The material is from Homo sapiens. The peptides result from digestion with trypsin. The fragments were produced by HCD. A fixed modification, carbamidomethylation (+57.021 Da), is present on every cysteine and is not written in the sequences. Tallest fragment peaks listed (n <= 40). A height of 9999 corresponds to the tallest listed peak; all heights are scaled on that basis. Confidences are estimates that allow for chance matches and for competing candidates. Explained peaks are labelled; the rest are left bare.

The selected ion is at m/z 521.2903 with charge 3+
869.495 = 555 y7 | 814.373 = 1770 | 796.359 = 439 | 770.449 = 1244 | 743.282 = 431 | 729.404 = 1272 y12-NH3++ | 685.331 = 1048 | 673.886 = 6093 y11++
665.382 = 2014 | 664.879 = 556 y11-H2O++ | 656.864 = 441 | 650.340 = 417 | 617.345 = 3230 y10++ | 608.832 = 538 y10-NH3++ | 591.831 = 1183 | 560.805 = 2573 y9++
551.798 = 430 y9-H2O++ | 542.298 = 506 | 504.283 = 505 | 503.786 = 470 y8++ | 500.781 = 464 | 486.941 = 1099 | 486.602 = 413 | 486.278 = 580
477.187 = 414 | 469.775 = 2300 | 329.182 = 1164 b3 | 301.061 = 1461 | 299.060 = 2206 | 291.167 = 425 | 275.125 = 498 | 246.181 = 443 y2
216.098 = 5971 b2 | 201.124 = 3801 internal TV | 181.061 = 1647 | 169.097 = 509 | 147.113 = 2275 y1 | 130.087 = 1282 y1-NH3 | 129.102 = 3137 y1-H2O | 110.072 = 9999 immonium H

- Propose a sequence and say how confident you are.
    SQLINHQRTHTVK | 99%

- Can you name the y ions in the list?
  y1, y2, y7, y8, y9, y10 and y11.